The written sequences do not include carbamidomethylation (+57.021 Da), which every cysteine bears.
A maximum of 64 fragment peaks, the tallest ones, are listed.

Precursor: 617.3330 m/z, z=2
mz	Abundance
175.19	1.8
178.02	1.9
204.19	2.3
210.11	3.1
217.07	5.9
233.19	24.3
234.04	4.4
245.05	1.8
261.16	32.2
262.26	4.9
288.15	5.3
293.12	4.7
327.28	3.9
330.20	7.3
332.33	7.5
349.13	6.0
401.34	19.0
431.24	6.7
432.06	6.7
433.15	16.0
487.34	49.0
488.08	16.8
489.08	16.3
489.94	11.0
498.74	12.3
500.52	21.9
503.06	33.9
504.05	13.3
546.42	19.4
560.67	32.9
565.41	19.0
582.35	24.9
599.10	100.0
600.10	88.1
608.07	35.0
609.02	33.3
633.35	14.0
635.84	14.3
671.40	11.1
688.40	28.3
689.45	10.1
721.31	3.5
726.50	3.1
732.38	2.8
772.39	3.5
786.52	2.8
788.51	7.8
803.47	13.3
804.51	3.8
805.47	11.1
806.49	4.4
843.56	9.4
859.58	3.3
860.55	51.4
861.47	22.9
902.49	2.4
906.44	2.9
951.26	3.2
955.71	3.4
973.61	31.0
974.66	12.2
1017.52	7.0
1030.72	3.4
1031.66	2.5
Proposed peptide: unassigned
Measured neutral mass: 1232.651 Da

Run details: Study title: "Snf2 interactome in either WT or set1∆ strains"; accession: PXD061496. Biological source: Saccharomyces cerevisiae. The sample: material: Snf2-GFP affinity purification; extract: GFP nanobody pull-down, in-gel trypsin digest. Proteolytic enzyme: trypsin. Instrument used: Orbitrap Fusion. Fragments were measured at unit resolution, so match them within 0.5 m/z.